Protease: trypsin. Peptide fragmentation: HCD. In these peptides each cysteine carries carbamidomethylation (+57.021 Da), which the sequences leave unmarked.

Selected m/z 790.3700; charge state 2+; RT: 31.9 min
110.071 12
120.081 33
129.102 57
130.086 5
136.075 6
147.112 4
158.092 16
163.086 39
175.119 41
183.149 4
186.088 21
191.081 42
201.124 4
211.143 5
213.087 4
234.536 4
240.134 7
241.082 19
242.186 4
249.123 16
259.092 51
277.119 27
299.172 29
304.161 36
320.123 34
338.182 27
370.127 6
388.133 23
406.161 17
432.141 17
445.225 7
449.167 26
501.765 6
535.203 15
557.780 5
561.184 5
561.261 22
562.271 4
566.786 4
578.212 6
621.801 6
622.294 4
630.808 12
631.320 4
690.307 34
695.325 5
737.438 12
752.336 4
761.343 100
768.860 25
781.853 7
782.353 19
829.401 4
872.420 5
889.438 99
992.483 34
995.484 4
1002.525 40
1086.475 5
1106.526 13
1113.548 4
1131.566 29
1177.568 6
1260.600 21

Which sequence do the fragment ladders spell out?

The neutral mass calculated from the precursor m/z 790.3700 and charge 2+ is 1578.725 Da.

The y series is read from the C-terminus and starts from water plus a proton (19.018):
y1 175.119: +156.101 = R
y2 304.161: +129.042 = E
y4 561.261: +257.100 = a gap (could be A + W, or C(+57.02) + P, or E + Q, in either order)
y5 690.307: +129.046 = E
y6 761.343: +71.036 = A
y7 889.438: +128.095 = K
y8 1002.525: +113.087 = L/I
y9 1131.566: +129.041 = E
y10 1260.600: +129.034 = E
From: last y ion; to: whole peptide (MH+); difference: 319.13 = a stretch that the mass alone does not identify

b ions in order from the N-terminus, measured from a proton (1.007):
b1 191.081: +190.074 = F with the terminal +43.01
b2 320.123: +129.042 = E
b3 449.167: +129.044 = E
b4 578.212: +129.045 = E

So far the sequence reads (+43.01)-FEEELKAE<gap 257.100>ER, with masses in place of the unread parts. I and L are not distinguished.

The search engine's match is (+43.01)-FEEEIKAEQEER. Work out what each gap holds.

QE accounts for the 257.100 gap (calc. 257.101).
The peptide's calculated mass is 1578.716 Da.

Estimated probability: 90%
Fragment assignments:
175.119 y1
304.161 y2
561.261 y4
690.307 y5
761.343 y6
889.438 y7
445.225 y7++
1002.525 y8
501.765 y8++
1131.566 y9
1260.600 y10
630.808 y10++
695.325 y11++
191.081 b1
320.123 b2
449.167 b3
578.212 b4
158.092 y1-NH3
1113.548 y9-H2O
621.801 y10-H2O++
622.294 y10-NH3++
872.420 b7-H2O
163.086 a1
781.853 precursor-NH3++
241.082 int(EE-H2O)
242.186 int(IK)
259.092 int(EE)
370.127 int(EEE-H2O)
388.133 int(EEE)
120.081 imm. F